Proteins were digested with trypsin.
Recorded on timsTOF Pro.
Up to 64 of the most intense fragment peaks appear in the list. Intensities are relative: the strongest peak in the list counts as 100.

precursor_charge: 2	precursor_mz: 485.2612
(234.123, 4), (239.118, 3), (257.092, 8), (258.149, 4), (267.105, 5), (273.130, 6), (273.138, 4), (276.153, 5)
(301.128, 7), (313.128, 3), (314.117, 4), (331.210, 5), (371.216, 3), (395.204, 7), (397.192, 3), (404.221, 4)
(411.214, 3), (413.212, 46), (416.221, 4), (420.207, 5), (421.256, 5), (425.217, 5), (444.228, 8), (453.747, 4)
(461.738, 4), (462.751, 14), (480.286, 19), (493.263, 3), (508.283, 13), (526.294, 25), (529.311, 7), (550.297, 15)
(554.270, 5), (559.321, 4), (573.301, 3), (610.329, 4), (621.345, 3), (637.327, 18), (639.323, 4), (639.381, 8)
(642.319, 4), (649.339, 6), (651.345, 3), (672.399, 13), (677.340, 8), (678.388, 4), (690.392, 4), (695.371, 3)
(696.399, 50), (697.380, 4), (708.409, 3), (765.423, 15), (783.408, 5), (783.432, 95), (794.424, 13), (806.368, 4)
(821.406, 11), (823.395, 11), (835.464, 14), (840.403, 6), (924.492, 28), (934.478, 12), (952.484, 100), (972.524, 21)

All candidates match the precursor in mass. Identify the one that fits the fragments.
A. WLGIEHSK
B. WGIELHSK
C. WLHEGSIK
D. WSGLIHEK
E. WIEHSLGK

Answer: D

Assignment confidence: confident
Fragment ions: y2 276.15 | b3-H2O 313.13 | y3-H2O 395.20 | y3 413.21 | GLIH internal 421.26 | y4-H2O 508.28 | y4 526.29 | y5 639.38 | y6-H2O 678.39 | y6 696.40 | y7-H2O 765.42 | y7 783.43 | b7 823.40